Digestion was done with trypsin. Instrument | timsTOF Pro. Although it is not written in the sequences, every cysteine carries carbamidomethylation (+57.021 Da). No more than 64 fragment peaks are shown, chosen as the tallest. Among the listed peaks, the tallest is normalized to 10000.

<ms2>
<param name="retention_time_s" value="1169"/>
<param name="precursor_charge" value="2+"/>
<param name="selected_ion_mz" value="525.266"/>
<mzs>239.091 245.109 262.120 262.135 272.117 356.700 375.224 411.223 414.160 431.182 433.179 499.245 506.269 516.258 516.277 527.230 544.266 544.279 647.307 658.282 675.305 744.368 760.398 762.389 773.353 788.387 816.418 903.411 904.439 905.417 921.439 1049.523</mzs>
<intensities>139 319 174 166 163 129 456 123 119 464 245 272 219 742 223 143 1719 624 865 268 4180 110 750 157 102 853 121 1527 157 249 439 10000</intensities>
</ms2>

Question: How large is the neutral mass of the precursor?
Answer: Evaluating 2 × (m/z − 1.00728) gives 1048.517 Da.

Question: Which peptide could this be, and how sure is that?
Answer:
- RCNLMLDK, very strong, 99%

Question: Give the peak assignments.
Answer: 245.109 y2-NH3 | 262.135 y2 | 375.224 y3 | 414.160 b3-NH3 | 431.182 b3 | 506.269 y4 | 516.258 precursor-H2O++ | 527.230 b4-NH3 | 544.266 b4 | 647.307 a5 | 658.282 b5-NH3 | 675.305 b5 | 760.398 a6 | 788.387 b6 | 903.411 b7 | 1049.523 precursor

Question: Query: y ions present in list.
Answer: y2, y3 and y4.

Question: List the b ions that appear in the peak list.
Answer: b3, b4, b5, b6 and b7.

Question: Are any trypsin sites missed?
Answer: The sequence shows 1: after R1.